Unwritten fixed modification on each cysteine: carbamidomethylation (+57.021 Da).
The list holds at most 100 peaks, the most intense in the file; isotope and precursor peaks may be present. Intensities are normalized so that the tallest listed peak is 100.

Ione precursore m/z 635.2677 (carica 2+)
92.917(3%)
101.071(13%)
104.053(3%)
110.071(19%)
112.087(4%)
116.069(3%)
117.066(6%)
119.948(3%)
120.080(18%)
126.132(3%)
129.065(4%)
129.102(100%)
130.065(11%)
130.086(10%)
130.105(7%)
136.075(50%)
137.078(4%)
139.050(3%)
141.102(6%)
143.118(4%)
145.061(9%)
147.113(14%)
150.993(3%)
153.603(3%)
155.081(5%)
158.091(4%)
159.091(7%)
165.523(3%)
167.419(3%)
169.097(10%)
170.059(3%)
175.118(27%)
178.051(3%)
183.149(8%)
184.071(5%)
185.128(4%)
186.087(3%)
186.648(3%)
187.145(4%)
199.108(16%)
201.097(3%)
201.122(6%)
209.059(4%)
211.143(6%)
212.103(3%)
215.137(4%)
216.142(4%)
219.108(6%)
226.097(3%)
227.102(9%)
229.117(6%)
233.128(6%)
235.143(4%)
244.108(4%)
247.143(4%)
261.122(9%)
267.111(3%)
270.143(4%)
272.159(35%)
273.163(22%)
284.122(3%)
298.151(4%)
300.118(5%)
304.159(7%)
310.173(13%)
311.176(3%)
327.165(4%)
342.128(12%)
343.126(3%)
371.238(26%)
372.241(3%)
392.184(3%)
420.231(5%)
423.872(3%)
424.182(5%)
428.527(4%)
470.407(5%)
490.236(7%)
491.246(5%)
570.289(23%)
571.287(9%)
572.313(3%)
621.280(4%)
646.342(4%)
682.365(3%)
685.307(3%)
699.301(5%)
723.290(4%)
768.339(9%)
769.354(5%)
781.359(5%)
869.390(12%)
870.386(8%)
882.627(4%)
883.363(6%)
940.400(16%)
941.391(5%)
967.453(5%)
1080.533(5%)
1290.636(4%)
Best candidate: GSGQGDFMWER, 99%
Formula: C54H76N16O18S
Error: -2.8 ppm
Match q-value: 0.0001
Source protein: Putative Tn7-like transposition protein C (NITMOv2_0118, A0A0K2G6J0)
Organism: Nitrospira moscoviensis
Neutral mass: 1268.521 Da
Ions assigned: 175.118 = y1, 304.159 = y2, 490.236 = y3, 621.280 = y4, 768.339 = y5, 883.363 = y6, 940.400 = y7, 145.061 = b2, 158.091 = y1-NH3, 184.071 = b3-H2O, 117.066 = a2, 101.071 = imm Q, 104.053 = imm M, 112.087 = imm R-NH3, 120.080 = imm F, 159.091 = imm W

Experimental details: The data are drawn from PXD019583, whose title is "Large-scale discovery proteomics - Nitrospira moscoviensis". Species of origin: Nitrospira moscoviensis. Conditions of this sample: run type: fraction series; strain: M-1; genome: NZ_CP011801.1; material: cells; medium: NOB mineral salts medium with nitrite; setting: membrane bioreactor, steady state; extract: soluble protein fraction, high pH reversed-phase fractionated; fraction: high pH fraction 4. enzyme=trypsin. The instrument in this experiment was Q Exactive.